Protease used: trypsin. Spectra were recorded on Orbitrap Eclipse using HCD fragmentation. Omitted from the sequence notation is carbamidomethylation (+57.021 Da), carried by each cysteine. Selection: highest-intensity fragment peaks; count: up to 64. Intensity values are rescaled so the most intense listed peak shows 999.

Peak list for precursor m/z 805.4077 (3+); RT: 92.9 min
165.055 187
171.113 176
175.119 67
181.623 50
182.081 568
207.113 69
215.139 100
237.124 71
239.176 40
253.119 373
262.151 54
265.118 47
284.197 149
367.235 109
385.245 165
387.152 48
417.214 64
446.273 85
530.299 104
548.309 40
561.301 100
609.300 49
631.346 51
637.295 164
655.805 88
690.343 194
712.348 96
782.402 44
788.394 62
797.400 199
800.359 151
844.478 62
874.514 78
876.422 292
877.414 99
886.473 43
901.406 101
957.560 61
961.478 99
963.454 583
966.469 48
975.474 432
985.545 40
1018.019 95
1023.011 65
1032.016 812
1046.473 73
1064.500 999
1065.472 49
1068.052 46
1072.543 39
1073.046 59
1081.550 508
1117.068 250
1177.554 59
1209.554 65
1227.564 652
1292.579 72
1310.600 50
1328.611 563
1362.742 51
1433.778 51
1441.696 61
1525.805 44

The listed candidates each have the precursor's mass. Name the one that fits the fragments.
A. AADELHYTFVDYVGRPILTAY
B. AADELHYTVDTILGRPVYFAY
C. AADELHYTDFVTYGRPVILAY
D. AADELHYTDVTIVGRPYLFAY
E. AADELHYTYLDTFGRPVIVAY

E. Count of matched b and y ions: 8 for A, 8 for B, 8 for C, 8 for D and 14 for E.

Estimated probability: 99%
Interpreted peaks: 182.081 y(1), 253.119 y(2), 284.197 IVA internal, 387.152 b(4), 609.300 a(6), 637.295 b(6), 800.359 b(7), 874.514 y(8), 877.414 b(15)^2, 901.406 b(8), 966.469 b(17)-H2O^2, 975.474 b(17)^2, 1023.011 b(18)-H2O^2, 1032.016 b(18)^2, 1072.543 b(19)-H2O^2, 1073.046 b(19)-NH3^2, 1081.550 b(19)^2, 1117.068 b(20)^2, 1177.554 b(10), 1292.579 b(11)